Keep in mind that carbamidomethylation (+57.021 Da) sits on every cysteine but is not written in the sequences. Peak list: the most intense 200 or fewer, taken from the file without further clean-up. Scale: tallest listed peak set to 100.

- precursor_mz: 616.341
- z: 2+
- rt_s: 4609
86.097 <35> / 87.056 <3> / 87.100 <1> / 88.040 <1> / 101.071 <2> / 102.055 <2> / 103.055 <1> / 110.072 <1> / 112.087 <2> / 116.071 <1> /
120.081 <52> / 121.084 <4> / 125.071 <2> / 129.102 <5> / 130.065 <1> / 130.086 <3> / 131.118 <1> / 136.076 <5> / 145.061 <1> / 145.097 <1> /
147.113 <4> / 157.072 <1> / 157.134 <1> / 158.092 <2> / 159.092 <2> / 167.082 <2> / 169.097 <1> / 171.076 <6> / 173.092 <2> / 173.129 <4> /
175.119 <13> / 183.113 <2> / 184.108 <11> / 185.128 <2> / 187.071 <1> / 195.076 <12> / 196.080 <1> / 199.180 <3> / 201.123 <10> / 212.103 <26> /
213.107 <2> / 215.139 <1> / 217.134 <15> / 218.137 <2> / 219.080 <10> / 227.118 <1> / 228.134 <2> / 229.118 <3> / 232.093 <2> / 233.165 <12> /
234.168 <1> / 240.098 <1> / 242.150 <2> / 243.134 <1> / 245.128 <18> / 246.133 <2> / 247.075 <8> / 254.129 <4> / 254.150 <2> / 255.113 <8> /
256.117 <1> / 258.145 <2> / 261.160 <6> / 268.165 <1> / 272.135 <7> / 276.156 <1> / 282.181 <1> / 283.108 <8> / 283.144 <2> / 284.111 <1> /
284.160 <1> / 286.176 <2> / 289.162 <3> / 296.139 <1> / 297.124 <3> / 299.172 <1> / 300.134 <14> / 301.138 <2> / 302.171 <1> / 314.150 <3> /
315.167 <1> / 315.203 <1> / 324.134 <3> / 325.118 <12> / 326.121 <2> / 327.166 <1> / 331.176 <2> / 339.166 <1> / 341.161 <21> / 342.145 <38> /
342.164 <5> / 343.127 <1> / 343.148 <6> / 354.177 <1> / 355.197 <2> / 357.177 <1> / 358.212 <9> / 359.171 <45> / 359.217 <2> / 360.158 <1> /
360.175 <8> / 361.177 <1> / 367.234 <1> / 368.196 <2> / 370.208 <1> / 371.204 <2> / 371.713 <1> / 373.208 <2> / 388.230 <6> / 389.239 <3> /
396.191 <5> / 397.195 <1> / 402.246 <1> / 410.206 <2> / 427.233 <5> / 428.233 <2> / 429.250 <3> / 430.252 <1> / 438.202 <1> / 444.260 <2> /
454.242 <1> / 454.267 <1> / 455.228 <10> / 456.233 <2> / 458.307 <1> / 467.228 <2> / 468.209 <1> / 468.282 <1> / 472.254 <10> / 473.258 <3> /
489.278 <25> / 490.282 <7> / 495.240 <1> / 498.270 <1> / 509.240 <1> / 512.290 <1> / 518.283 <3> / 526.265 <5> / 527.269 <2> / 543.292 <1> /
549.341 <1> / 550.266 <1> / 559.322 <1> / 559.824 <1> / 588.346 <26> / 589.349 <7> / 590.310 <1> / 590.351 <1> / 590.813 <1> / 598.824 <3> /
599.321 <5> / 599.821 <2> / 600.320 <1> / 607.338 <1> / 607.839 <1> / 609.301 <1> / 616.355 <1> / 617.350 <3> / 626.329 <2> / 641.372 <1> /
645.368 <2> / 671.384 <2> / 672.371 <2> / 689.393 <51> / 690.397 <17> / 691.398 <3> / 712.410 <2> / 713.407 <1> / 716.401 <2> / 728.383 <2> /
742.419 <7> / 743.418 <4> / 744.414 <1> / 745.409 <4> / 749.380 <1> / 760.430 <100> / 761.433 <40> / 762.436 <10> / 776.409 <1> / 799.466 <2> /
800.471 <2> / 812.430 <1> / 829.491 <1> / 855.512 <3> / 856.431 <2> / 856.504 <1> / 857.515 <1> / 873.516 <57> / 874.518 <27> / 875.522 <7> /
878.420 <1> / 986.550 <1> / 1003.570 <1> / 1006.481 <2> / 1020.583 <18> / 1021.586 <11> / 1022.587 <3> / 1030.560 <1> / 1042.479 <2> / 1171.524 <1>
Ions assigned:
mz,ion
175.119,y1
289.162,y2
388.230,y3
489.278,y4
588.346,y5
689.393,y6
760.430,y7
873.516,y8
1020.583,y9
559.322,y10++
212.103,b2
359.171,b3
472.254,b4
543.292,b5
158.092,y1-NH3
272.135,y2-NH3
371.204,y3-NH3
671.384,y6-H2O
672.371,y6-NH3
742.419,y7-H2O
371.713,y7-H2O++
855.512,y8-H2O
195.076,b2-NH3
341.161,b3-H2O
342.145,b3-NH3
454.242,b4-H2O
455.228,b4-NH3
526.265,b5-NH3
626.329,b6-H2O
87.056,a1
184.108,a2
331.176,a3
444.260,a4
607.338,parent-H2O++
145.097,int AT-CO
157.134,int LA-CO
173.092,int AT
173.129,int TV-CO
183.113,int TV-H2O
185.128,int LA
201.123,int TV
217.134,int PF-CO
233.165,int FL-CO
245.128,int PF
261.160,int FL
268.165,int LAT-H2O
284.160,int TVT-H2O
286.176,int LAT
302.171,int TVT
315.167,int TVN
358.212,int PFL
373.208,int ATVT
429.250,int PFLA
86.097,imm. L/I
112.087,imm. R-NH3
120.081,imm. F
87.100,imm. L/I isotope
121.084,imm. F isotope
196.080,b2-NH3 isotope
213.107,b2 isotope
218.137,int PF-CO isotope
234.168,int FL-CO isotope
246.133,int PF isotope
342.164,b3-H2O isotope
343.148,b3-NH3 isotope
359.217,int PFL isotope
360.175,b3 isotope
361.177,b3 2nd isotope
430.252,int PFLA isotope
456.233,b4-NH3 isotope
473.258,b4 isotope
490.282,y4 isotope
527.269,b5-NH3 isotope
559.824,y10++ isotope
589.349,y5 isotope
590.351,y5 2nd isotope
607.839,parent-H2O++ isotope
690.397,y6 isotope
691.398,y6 2nd isotope
743.418,y7-H2O isotope
761.433,y7 isotope
762.436,y7 2nd isotope
874.518,y8 isotope
875.522,y8 2nd isotope
1021.586,y9 isotope
1022.587,y9 2nd isotope
Plausible peptides:
- NPFLATVTVNR, 0.99
Mods: none
Chemical formula: C55H90N16O16
Matched intensity: 78%
Order not shown by the fragments: none

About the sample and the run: Organism of origin: Dicentrarchus labrax. Proteolysis was carried out with trypsin. Acquisition was done on Q Exactive.